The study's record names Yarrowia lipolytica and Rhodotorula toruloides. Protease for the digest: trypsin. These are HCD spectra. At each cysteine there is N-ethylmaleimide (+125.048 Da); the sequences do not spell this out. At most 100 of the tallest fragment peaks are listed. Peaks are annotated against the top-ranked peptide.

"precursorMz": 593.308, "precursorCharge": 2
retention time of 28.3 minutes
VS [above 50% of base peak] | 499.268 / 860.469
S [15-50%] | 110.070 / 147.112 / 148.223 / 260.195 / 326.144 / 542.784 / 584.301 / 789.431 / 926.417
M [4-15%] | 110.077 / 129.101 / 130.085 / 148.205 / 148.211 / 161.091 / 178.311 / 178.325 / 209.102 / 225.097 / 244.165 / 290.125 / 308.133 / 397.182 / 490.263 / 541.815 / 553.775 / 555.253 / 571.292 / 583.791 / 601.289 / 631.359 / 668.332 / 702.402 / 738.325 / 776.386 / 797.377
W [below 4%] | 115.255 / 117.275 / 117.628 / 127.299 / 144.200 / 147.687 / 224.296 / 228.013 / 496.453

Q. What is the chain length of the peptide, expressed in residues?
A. 11 residues long.

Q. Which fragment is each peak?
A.
m/z 110.07: H immonium
m/z 129.10: y(1)-H2O
m/z 130.09: y(1)-NH3
m/z 147.11: y(1)
m/z 161.09: a(2)
m/z 209.10: HA internal
m/z 225.10: SH internal
m/z 260.20: y(2)
m/z 308.13: b(3)-H2O
m/z 326.14: b(3)
m/z 397.18: b(4)
m/z 490.26: y(9)-H2O++
m/z 499.27: y(9)++
m/z 542.78: y(10)++
m/z 555.25: b(6)
m/z 584.30: prec-H2O++
m/z 631.36: y(5)
m/z 668.33: b(7)
m/z 702.40: y(6)
m/z 789.43: y(7)
m/z 797.38: b(8)
m/z 860.47: y(8)
m/z 926.42: b(9)

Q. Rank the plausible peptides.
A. TSHASAIEELK (confident)

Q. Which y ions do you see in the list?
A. y1, y2, y5, y6, y7, y8, y9 and y10.

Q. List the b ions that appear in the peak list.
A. b3, b4, b6, b7, b8 and b9.